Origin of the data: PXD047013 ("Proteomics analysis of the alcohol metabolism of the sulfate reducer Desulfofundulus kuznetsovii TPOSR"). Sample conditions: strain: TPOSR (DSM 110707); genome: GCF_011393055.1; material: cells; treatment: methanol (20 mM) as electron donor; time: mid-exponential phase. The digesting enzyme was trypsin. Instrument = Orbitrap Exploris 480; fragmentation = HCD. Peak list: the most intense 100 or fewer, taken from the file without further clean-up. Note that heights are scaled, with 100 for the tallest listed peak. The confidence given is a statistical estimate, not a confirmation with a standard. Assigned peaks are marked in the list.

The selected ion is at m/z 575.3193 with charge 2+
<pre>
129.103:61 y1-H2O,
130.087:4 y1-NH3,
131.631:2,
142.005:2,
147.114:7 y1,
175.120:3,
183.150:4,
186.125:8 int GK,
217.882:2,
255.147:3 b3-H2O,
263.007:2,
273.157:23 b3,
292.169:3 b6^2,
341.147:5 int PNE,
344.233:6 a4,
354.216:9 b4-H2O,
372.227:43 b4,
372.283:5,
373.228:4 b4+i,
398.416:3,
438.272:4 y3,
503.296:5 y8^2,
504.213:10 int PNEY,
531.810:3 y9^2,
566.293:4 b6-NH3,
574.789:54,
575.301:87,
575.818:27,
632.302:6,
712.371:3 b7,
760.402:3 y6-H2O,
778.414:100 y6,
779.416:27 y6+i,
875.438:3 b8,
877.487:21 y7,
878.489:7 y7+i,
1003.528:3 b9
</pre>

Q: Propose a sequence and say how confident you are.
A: SGKVPNEYKK (0.99)

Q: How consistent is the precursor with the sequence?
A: Computed m/z 575.3168, giving +4.4 ppm error.

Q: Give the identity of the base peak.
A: Peak at m/z 778.414, assigned y6: the last 6 residues (PNEYKK), charge 1+.

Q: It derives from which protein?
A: Glutamate synthase domain-containing protein 2 (SAMN02745219_02632, A0A1M6JKA8, Desulfofundulus thermosubterraneus), residues 423 to 432.

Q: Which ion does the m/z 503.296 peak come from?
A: m/z 503.296 corresponds to y8^2, i.e. the last 8 residues (KVPNEYKK), charge 2+.